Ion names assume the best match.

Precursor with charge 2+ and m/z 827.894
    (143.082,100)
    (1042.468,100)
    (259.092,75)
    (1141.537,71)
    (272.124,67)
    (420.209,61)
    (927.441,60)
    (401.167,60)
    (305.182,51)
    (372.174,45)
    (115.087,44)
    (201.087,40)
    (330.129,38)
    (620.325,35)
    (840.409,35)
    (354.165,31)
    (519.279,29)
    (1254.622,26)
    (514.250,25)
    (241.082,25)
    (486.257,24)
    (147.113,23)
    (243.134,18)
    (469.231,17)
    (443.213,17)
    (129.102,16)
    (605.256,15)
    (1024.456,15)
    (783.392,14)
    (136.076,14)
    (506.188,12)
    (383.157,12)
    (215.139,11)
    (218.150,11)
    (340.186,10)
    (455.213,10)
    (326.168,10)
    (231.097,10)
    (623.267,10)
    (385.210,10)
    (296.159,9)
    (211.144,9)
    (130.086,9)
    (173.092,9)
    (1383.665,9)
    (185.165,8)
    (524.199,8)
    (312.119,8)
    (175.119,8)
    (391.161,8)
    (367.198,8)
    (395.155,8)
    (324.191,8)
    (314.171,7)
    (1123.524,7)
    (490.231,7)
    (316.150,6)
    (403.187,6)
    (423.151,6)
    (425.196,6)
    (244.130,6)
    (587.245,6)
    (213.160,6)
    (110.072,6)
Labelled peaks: y1 147.113; y2 218.150; y3 305.182; y4 420.209; y5 519.279; y6 620.325; y7 783.392; y8 840.409; y9 927.441; y10 1042.468; y11 1141.537; y12 1254.622; y13 1383.665; b2 143.082; b3 272.124; b4 401.167; b5 514.250; y1-H2O 129.102; y1-NH3 130.086; y4-NH3 403.187; y10-H2O 1024.456; y11-H2O 1123.524; b4-H2O 383.157; a2 115.087; a3 244.130; a5 486.257; AE-CO internal 173.092; LV-CO internal 185.165; AE internal 201.087; LV internal 213.160; EL-CO internal 215.139; EE-CO internal 231.097; EE-H2O internal 241.082; EL internal 243.134; EE internal 259.092; AEE-H2O internal 312.119; TVD internal 316.150; AEE internal 330.129; EEL-H2O internal 354.165; EEL internal 372.174; DSGY internal 423.151; AEEL internal 443.213; imm. Y 136.076
Match: AAEELVDSGYTVDSAK (confidence 99%)
Modifications: none; Chemical formula: C70H111N17O29; Backbone bonds with an ion: 14 of 15; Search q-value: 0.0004

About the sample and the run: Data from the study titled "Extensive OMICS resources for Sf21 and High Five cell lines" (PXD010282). Species in the dataset: Spodoptera frugiperda and Trichoplusia ni. Experimental condition: strain: Sf21; material: cells; extract: tryptic peptides, high pH reversed-phase prefractionated; method: MaxQuant Andromeda peak list, HCD FTMS. Cleavage enzyme: trypsin. Multiply charged fragments may be listed at their singly charged m/z, since the data were charge-deconvoluted.